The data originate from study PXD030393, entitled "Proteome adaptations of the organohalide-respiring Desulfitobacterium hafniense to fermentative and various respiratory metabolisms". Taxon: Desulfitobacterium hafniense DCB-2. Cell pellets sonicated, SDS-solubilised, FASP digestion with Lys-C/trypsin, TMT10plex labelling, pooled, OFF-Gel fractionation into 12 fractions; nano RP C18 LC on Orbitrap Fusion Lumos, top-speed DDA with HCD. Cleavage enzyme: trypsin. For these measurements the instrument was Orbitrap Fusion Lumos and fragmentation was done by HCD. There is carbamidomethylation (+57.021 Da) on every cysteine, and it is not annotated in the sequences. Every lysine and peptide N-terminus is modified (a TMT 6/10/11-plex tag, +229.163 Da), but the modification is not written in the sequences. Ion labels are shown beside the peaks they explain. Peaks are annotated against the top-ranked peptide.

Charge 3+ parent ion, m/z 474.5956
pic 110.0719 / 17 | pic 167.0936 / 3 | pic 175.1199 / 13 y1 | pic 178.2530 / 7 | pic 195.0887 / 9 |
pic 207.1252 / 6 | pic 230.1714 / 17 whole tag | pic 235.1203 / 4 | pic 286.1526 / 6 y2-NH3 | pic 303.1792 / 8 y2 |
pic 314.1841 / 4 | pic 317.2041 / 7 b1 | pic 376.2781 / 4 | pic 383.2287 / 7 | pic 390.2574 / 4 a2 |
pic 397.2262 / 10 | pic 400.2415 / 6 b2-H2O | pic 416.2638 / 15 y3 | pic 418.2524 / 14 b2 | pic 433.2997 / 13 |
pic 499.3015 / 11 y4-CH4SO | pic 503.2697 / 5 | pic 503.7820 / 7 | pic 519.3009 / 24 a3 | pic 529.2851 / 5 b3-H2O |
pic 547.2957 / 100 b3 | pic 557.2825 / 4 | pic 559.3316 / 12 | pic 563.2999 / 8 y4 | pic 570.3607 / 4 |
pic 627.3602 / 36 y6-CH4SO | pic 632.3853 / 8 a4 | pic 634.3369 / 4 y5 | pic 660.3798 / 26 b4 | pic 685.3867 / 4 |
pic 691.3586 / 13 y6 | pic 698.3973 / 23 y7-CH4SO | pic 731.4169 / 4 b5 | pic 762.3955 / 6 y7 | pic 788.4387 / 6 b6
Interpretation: STEIAGAM(ox)LQR
Chance of being right: 99%
Close rivals: none found
Error: +7.2 ppm; Intensity explained: 75%; Bonds covered: 10 of 10; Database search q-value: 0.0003; Source protein: Band 7 protein (Dhaf_0786, B8FWW4); Residues: 202-212; Termini: one end was not made by the enzyme